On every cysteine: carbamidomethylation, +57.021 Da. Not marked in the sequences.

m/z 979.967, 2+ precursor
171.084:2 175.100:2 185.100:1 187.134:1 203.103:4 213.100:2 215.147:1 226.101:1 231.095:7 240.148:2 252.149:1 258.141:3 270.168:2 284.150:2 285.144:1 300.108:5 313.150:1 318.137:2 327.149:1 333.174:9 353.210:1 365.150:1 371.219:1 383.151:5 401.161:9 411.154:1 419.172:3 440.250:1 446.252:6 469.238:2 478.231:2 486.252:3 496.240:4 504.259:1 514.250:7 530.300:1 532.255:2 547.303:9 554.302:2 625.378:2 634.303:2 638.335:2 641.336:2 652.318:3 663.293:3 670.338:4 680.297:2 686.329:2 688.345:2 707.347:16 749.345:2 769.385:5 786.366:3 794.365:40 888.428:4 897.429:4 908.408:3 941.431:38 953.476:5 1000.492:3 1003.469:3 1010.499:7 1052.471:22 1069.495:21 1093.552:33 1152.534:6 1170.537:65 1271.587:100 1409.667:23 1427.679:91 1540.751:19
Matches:
  TESTLK[+27.9949]TTQFSCTLGEK (prob. 90%)
Mods: formylation on K6 | Molecular formula: C82H135N21O32S | Calculated mass: 1957.9303 Da | Cleavages seen: 11 of 16 | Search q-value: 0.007 | Stretches of unproven order: T1-E2, S3-T4, S11-C12, G15-K17
Ion assignments: 333.17 = y3 | 446.25 = y4 | 547.30 = y5 | 794.37 = y7 | 941.43 = y8 | 1069.50 = y9 | 1170.54 = y10 | 1271.59 = y11 | 1427.68 = y12 | 1540.75 = y13 | 231.10 = b2 | 419.17 = b4 | 532.26 = b5 | 688.35 = b6 | 258.14 = y2-H2O | 1052.47 = y9-NH3 | 1152.53 = y10-H2O | 1409.67 = y12-H2O | 401.16 = b4-H2O | 514.25 = b5-H2O | 670.34 = b6-H2O | 1000.49 = b9-H2O | 203.10 = a2 | 504.26 = a5

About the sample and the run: Species: Homo sapiens. Cleaved with trypsin. Acquisition was done on LTQ Orbitrap.